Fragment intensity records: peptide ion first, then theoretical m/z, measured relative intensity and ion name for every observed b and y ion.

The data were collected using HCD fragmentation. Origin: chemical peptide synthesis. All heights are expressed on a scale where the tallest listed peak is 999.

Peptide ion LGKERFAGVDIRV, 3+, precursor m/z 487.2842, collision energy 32
118.086	8	y1+
171.113	59	b2+
251.653	3	y4++
274.187	18	y2+
292.679	25	b5++
299.208	6	b3+
301.187	5	y5++
366.214	14	b6++
387.271	824	y3+
401.732	38	b7++
428.250	14	b4+
430.243	20	b8++
479.777	23	b9++
502.298	135	y4+
516.801	55	y9++
537.291	162	b10++
581.322	226	y10++
584.352	8	b5+
593.833	5	b11++
601.367	20	y5+
645.370	192	y11++
658.388	92	y6+
673.881	999	y12++
729.425	25	y7+
731.420	8	b6+
802.457	10	b7+
859.478	24	b8+
876.494	16	y8+
1073.574	6	b10+

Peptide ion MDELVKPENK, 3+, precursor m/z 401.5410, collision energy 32
147.113	153	y1+
244.129	190	y4++
247.075	162	b2+
261.156	382	y2+
308.177	50	y5++
357.711	32	y6++
376.117	117	b3+
390.198	70	y3+
414.253	105	y7++
471.734	11	b8++
478.774	56	y8++
487.251	999	y4+
536.288	121	y9++
615.346	348	y5+
714.414	209	y6+
827.499	88	y7+

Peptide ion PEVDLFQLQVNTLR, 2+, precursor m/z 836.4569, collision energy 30
175.119	325	y1+
227.103	999	b2+
326.171	393	b3+
441.198	640	b4+
503.294	191	y4+
554.282	314	b5+
602.362	264	y5+
701.350	199	b6+
723.409	84	y12++
730.421	435	y6+
829.409	96	b7+
843.505	500	y7+
942.493	92	b8+
971.563	609	y8+
1118.632	758	y9+
1231.716	204	y10+
1346.743	353	y11+
1445.811	237	y12+

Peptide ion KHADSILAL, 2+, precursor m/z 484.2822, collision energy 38
132.102	999	y1+
203.139	626	y2+
266.161	313	b2+
270.132	28	b5++
326.674	27	b6++
337.198	178	b3+
452.225	103	b4+
539.257	214	b5+
652.341	826	b6+
765.425	232	b7+
836.462	56	b8+

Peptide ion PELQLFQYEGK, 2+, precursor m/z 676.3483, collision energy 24
147.113	352	y1+
204.134	333	y2+
227.103	999	b2+
340.187	428	b3+
468.245	382	b4+
496.240	292	y4+
581.329	362	b5+
624.299	287	y5+
771.367	614	y6+
856.456	253	b7+
884.451	814	y7+
1012.510	506	y8+
1125.594	692	y9+
1254.636	167	y10+

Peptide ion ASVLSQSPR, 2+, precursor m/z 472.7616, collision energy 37
159.076	113	b2+
175.119	102	y1+
258.145	84	b3+
272.172	104	y2+
344.193	6	y6++
359.204	125	y3+
487.262	163	y4+
574.294	999	y5+
687.378	859	y6+
786.447	153	y7+
873.479	37	y8+

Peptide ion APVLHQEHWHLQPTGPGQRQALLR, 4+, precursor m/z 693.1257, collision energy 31
169.097	273	b2+
175.119	236	y1+
268.166	317	b3+
381.250	106	b4+
557.985	175	y15+++
618.307	184	b10++
620.011	69	y16+++
647.373	999	y12++
665.698	81	y17+++
674.849	130	b11++
708.712	149	y18+++
711.402	537	y13++
738.878	180	b12++
751.398	231	y19+++
767.944	466	y14++
775.410	85	b7+
797.084	604	y20+++
834.779	331	y21+++
836.474	337	y15++
837.929	71	b14++
866.439	76	b15++
867.802	196	y22+++
912.469	152	b8+
929.513	171	y16++
1062.564	123	y18++
1098.548	67	b9+
1126.593	73	y19++